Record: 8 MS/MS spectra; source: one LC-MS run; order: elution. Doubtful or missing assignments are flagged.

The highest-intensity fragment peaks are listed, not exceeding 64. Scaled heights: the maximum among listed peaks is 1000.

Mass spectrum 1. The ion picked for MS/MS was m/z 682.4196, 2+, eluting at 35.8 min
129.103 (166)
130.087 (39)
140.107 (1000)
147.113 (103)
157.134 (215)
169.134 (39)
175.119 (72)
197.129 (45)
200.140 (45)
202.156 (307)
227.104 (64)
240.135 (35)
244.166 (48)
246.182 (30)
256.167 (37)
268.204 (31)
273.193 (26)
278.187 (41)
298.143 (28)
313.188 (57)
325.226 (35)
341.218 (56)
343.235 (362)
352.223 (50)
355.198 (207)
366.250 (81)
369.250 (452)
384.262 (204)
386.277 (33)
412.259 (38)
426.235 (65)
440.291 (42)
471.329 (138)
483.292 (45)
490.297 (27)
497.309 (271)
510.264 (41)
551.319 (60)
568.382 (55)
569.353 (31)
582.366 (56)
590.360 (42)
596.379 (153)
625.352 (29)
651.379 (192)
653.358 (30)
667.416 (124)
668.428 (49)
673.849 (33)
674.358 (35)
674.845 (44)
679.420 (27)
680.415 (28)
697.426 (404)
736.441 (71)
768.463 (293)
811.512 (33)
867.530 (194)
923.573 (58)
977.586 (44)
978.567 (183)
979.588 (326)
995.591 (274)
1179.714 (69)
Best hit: K[Propionyl]K[Propionyl]QVAPEKPVK
Probability: 90%
Bond coverage: 9 of 10
Protein match: Activated RNA polymerase II transcriptional coactivator p15 (SUB1, P53999)
Peaks accounted for: 129.103 is y1-H2O, 130.087 is y1-NH3, 147.113 is y1, 157.134 is a1, 169.134 is int. PV-CO, 197.129 is int. PV, 227.104 is int. PE, 246.182 is y2, 298.143 is int. APE, 313.188 is int. K[Propionyl]Q, 325.226 is y3-H2O, 343.235 is y3, 352.223 is b2-NH3, 355.198 is int. PEK, 369.250 is b2, 412.259 is int. K[Propionyl]QV, 426.235 is int. APEK, 471.329 is y4, 483.292 is int. K[Propionyl]QVA, 497.309 is b3, 551.319 is b9-NH3^2, 568.382 is a4, 582.366 is y5-H2O, 590.360 is y10^2, 596.379 is b4, 667.416 is b5, 679.420 is y6-H2O, 697.426 is y6, 768.463 is y7, 867.530 is y8, 977.586 is y9-H2O, 978.567 is y9-NH3, 995.591 is y9, 1179.714 is y10

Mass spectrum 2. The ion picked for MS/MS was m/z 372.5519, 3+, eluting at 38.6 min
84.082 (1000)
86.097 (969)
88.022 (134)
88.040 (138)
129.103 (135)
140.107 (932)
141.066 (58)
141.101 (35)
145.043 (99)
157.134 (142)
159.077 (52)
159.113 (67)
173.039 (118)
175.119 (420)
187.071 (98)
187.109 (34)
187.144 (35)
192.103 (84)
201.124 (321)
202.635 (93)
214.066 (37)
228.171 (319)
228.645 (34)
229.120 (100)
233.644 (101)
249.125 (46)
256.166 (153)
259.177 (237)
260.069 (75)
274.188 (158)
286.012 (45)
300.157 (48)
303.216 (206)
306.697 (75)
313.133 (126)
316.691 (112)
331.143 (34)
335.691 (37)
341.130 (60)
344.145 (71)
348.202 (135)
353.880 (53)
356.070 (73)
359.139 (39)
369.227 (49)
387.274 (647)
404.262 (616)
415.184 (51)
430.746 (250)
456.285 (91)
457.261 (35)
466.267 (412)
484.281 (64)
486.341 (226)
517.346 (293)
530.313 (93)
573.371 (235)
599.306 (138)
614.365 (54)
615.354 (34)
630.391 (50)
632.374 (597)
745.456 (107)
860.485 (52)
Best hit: K[Propionyl]ADIDLTKR
Probability: 85%
Not ruled out: something else (15%)
Bond coverage: 8 of 8
Protein match: Small ribosomal subunit protein uS13 (RPS18, P62269)
Peaks accounted for: 84.082 is imm(K-NH3), 86.097 is imm(L/I), 88.040 is imm(D), 157.134 is a1, 159.077 is int. AD-CO, 175.119 is y1, 187.071 is int. AD, 201.124 is int. DI-CO, 202.635 is y3^2, 228.171 is a2, 229.120 is int. DI, 256.166 is b2, 259.177 is y4^2, 300.157 is b5^2, 303.216 is y2, 316.691 is y5^2, 344.145 is int. DID, 404.262 is y3, 415.184 is int. ADID, 430.746 is y7^2, 456.285 is a4, 457.261 is y8-H2O^2, 466.267 is y8^2, 484.281 is b4, 517.346 is y4, 599.306 is b5, 614.365 is y5-H2O, 632.374 is y5, 745.456 is y6, 860.485 is y7

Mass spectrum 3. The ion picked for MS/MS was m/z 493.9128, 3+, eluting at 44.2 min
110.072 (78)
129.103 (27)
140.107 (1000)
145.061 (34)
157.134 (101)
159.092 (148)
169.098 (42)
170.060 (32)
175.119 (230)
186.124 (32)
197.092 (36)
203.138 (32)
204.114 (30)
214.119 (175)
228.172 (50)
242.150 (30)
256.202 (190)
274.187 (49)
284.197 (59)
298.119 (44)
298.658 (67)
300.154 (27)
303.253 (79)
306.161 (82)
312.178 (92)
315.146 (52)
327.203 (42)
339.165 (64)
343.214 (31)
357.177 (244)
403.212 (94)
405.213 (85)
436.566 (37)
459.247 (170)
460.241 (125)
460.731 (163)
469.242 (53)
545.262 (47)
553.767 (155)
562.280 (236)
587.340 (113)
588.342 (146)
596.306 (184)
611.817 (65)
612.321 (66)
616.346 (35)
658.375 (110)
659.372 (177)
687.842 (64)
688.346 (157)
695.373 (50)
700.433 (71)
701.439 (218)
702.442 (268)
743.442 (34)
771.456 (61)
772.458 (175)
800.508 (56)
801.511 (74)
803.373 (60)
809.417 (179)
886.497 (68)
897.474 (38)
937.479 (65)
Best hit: DGK[Propionyl]WQNVHFHR
Probability: 90%
Bond coverage: 9 of 10
Protein match: Calcium/calmodulin-dependent protein kinase type II subunit delta (CAMK2D, Q13557)
Peaks accounted for: 110.072 is imm(H), 145.061 is a2, 159.092 is imm(W), 175.119 is y1, 298.658 is y4^2, 312.178 is y2, 339.165 is b3-H2O, 357.177 is b3, 405.213 is y6^2, 436.566 is y9^3, 459.247 is y3, 460.731 is y7-NH3^2, 469.242 is y7^2, 553.767 is y8-NH3^2, 562.280 is y8^2, 596.306 is y4, 695.373 is y5, 809.417 is y6, 937.479 is y7

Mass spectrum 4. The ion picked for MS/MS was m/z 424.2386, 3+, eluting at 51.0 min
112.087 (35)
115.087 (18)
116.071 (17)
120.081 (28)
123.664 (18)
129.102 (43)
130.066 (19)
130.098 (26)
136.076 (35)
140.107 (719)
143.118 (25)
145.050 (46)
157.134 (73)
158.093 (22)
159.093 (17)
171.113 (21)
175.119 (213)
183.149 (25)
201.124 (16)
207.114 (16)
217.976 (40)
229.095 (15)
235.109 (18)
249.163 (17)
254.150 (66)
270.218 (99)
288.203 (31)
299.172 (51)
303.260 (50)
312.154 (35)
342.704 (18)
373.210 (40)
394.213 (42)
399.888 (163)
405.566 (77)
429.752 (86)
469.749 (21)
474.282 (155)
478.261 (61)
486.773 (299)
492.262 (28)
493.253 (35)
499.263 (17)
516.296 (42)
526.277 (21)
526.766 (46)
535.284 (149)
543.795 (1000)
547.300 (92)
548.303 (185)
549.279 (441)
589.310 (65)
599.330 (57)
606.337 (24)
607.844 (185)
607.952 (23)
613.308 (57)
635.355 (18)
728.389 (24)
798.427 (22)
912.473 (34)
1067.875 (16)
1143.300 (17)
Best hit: K[Propionyl]NNLRDWLR
Probability: 90%
Bond coverage: 8 of 8
Peaks accounted for: 112.087 is imm(R-NH3), 157.134 is a1, 158.093 is y1-NH3, 159.093 is imm(W), 175.119 is y1, 207.114 is b3^2, 229.095 is int. NN, 288.203 is y2, 299.172 is b2, 373.210 is y5^2, 429.752 is y6^2, 474.282 is y3, 478.261 is y7-NH3^2, 486.773 is y7^2, 492.262 is b7^2, 499.263 is int. NLRD, 535.284 is y8-NH3^2, 543.795 is y8^2, 589.310 is y4, 728.389 is y5-NH3

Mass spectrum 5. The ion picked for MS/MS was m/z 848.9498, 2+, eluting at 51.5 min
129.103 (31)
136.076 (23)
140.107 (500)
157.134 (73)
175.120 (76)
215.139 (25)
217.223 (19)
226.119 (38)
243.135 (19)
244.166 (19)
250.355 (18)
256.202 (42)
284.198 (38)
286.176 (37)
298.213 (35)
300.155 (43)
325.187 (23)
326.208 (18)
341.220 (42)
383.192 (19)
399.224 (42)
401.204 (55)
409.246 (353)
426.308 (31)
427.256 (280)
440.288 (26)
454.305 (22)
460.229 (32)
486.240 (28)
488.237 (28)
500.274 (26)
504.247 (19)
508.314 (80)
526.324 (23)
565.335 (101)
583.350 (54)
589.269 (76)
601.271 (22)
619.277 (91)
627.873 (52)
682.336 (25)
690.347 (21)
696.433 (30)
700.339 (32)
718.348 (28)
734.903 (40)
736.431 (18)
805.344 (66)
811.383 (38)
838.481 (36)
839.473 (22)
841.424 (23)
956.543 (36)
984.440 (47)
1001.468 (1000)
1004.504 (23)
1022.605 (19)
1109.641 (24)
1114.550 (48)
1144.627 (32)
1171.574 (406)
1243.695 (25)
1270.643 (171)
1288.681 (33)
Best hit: ELK[Propionyl]VGIPVTDENGNR
Probability: 90%
Bond coverage: 9 of 14
Protein match: Sideroflexin-1 (SFXN1, Q9H9B4)
Peaks accounted for: 175.120 is y1, 215.139 is a2, 243.135 is b2, 256.202 is int. K[Propionyl]V-CO, 284.198 is int. K[Propionyl]V, 298.213 is int. LK[Propionyl], 341.220 is int. K[Propionyl]VG, 409.246 is b3-H2O, 427.256 is b3, 454.305 is int. LK[Propionyl]VG, 460.229 is y4, 508.314 is b4-H2O, 526.324 is b4, 565.335 is b5-H2O, 583.350 is b5, 589.269 is y5, 696.433 is b6, 805.344 is y7, 984.440 is y9-NH3, 1001.468 is y9, 1114.550 is y10, 1171.574 is y11, 1270.643 is y12

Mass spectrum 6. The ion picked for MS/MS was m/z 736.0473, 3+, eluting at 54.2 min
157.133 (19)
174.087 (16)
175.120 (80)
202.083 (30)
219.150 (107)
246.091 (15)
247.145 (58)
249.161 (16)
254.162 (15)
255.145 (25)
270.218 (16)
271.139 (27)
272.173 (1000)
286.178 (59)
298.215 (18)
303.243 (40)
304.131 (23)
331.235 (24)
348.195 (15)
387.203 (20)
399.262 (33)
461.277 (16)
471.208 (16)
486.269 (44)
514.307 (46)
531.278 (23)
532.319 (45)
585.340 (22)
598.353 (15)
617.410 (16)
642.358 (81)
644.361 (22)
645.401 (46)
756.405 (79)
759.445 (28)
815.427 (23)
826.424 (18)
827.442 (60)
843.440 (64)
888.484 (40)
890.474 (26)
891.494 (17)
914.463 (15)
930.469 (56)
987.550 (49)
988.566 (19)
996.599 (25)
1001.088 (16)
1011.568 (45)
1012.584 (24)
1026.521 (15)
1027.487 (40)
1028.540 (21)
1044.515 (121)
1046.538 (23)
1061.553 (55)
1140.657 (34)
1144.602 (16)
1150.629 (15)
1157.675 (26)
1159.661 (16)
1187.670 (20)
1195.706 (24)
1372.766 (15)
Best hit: FVTK[Propionyl]INMNGVNSSNGVVDPR as its M+2 isotope
Probability: 90%
Bond coverage: 16 of 19
Protein match: Ubiquitin-conjugating enzyme E2 variant 1 (UBE2V1, Q13404)
Peaks accounted for: 174.087 is int. NS-CO, 175.120 is y1, 202.083 is int. NS, 219.150 is a2, 246.091 is int. NM, 247.145 is b2, 254.162 is y2-H2O, 255.145 is y2-NH3, 270.218 is int. K[Propionyl]I-CO, 271.139 is int. NGV, 272.173 is y2, 286.178 is int. TK[Propionyl], 298.215 is int. K[Propionyl]I, 348.195 is b3, 387.203 is y3, 399.262 is int. TK[Propionyl]I, 486.269 is y4, 514.307 is b4-H2O, 531.278 is b9^2, 532.319 is b4, 585.340 is y5, 617.410 is a5, 642.358 is y6, 645.401 is b5, 756.405 is y7, 759.445 is b6, 843.440 is y8, 930.469 is y9, 1027.487 is y10-NH3, 1044.515 is y10, 1061.553 is b9

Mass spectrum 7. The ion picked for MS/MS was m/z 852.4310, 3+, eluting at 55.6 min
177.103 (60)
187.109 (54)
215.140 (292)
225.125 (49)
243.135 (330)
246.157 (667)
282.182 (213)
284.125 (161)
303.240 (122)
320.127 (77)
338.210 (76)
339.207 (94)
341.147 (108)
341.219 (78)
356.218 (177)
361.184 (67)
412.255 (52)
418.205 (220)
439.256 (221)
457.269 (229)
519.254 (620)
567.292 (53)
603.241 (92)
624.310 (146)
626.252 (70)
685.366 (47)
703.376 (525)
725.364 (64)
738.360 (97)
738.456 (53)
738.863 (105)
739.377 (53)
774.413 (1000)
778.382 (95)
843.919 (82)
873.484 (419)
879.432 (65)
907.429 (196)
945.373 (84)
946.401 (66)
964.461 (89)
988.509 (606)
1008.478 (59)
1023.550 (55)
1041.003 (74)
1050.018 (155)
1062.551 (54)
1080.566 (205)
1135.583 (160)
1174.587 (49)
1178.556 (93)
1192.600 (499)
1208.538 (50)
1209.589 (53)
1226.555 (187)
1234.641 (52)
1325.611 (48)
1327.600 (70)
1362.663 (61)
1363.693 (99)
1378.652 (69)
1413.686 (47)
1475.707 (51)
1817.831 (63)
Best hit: ELITPK[Propionyl]GGGGGGPGEGFDVAK[Propionyl]TGDAR
Probability: 80%
Not ruled out: something else (20%)
Peaks accounted for: 215.140 is a2, 225.125 is b2-H2O, 243.135 is b2, 246.157 is y2, 282.182 is int. PK[Propionyl], 284.125 is int. PGE, 320.127 is int. GFD, 338.210 is b3-H2O, 341.147 is int. GPGE, 356.218 is b3, 361.184 is y3, 418.205 is y4, 439.256 is b4-H2O, 457.269 is b4, 519.254 is y5, 603.241 is int. PGEGFD, 685.366 is y6-H2O, 703.376 is y6, 738.360 is y14^2, 738.863 is y14^2 13C, 774.413 is y7, 873.484 is y8, 988.509 is y9, 1023.550 is b11, 1041.003 is y22-H2O^2, 1050.018 is y22^2, 1062.551 is b12-H2O, 1080.566 is b12, 1135.583 is y10, 1174.587 is y11-H2O, 1192.600 is y11, 1234.641 is b14, 1363.693 is b15, 1378.652 is y13, 1475.707 is y14, 1817.831 is y20

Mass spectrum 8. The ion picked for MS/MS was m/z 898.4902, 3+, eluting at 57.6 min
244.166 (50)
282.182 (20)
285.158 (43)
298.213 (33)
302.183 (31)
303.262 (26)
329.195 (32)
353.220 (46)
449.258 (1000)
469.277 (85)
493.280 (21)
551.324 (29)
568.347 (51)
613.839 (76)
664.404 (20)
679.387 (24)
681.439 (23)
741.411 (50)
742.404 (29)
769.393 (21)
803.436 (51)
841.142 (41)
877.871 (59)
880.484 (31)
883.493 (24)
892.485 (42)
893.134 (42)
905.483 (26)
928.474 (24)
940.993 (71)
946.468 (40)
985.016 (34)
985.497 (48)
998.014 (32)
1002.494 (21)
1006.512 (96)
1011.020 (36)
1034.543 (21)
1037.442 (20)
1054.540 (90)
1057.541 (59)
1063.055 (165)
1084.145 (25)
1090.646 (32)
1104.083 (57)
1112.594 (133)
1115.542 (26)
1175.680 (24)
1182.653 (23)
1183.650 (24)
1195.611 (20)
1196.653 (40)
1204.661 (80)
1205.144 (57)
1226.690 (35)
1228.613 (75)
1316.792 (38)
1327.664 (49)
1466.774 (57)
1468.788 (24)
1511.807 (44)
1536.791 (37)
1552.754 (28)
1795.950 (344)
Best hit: GNIK[Propionyl]VLMATNRPDTLDPALMRPGR as its M+1 isotope
Probability: 40%
Not ruled out: something else (60%)
Peaks accounted for: 282.182 is int. PAL, 285.158 is b3, 298.213 is int. IK[Propionyl], 329.195 is y3, 449.258 is y8^2, 469.277 is b4, 551.324 is b5-NH3, 568.347 is b5, 613.839 is y11^2, 664.404 is b6-NH3, 681.439 is b6, 803.436 is y21^3, 880.484 is y8-NH3, 883.493 is b8, 892.485 is precursor-NH3^3, 905.483 is y16^2, 940.993 is y17^2, 998.014 is y18-NH3^2, 1006.512 is y18^2, 1054.540 is y19-NH3^2, 1063.055 is y19^2, 1104.083 is y20-NH3^2, 1112.594 is y20^2, 1182.653 is b21^2, 1204.661 is y21^2, 1226.690 is y11, 1466.774 is b13, 1795.950 is b16

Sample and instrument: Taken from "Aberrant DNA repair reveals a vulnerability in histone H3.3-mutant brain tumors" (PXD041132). Species of origin: Homo sapiens. Experimental condition: strain: U2OS; material: cells (histone gel bands from total extract). The digestion used trypsin. Note that the data were acquired on Q Exactive HF with HCD fragmentation.